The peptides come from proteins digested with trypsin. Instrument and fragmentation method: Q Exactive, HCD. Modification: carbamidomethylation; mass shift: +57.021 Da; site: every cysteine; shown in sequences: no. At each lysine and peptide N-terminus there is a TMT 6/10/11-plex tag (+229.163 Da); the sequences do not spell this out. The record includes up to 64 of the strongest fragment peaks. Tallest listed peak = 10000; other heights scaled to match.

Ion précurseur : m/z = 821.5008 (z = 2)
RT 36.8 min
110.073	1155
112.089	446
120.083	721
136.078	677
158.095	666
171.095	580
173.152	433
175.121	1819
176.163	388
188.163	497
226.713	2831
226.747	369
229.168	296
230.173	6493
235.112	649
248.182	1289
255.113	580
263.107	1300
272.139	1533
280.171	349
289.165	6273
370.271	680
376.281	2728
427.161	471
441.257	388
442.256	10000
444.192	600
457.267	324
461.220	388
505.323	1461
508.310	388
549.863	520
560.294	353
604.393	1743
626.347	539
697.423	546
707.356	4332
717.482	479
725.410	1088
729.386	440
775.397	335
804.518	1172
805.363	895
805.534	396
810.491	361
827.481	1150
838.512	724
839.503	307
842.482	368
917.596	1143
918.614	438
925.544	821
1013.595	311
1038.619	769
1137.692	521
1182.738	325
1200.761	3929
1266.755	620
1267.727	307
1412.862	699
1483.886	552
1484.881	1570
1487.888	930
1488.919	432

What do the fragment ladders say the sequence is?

The neutral mass of the precursor (m/z 821.5008, 2+) is 1640.987 Da.

The y ions, taken from the C-terminus, build up from water plus a proton (19.018):
y1 376.281: +357.263 = K(+229.16)
y2 505.323: +129.042 = E
y3 604.393: +99.070 = V
y4 717.482: +113.089 = L/I
y5 804.518: +87.036 = S
y6 917.596: +113.078 = L/I
y 1200.761: +283.165 = a stretch that the mass alone does not identify
From the last y ion to the intact peptide (MH+): 441.23 = a gap that may be D + P, after taking off the terminal +229.16 (this step gives no order)

b ladder as read from the N-terminus, with a proton (1.007) as the base:
b2 442.256: +441.249 = a gap that may be D + P, after taking off the terminal +229.16 (this step gives no order)
b4 626.347: +184.091 = a gap that may be P + S (this step gives no order)
b5 725.410: +99.063 = V
b6 838.512: +113.102 = L/I
b7 925.544: +87.032 = S
b8 1038.619: +113.075 = L/I
b9 1137.692: +99.073 = V
Taking water and the last b ion from MH+ leaves 486.29 = a gap that may be E + K(+229.16) (this step gives no order)

That gives [441.249 Da][184.091 Da]VLSLVEK; these steps do not settle the rest. L = Leu or Ile.

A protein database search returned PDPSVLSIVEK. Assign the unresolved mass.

(tmt)-PD accounts for the 441.249 gap (calc. 441.243).
PS accounts for the 184.091 gap (calc. 184.085).
Peptide mass: 1640.975 Da (calculated).

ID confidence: secure, 99%
Annotation: 376.281 [y(1)]; 505.323 [y(2)]; 604.393 [y(3)]; 717.482 [y(4)]; 804.518 [y(5)]; 917.596 [y(6)]; 1200.761 [y(9)]; 442.256 [b(2)]; 626.347 [b(4)]; 725.410 [b(5)]; 838.512 [b(6)]; 925.544 [b(7)]; 1038.619 [b(8)]; 1137.692 [b(9)]; 1266.755 [b(10)]; 1182.738 [y(9)-H2O]; 697.423 [a(5)]; 230.173 [tag ion]; 805.534 [y(5) isotope]; 839.503 [b(6) isotope]; 918.614 [y(6) isotope]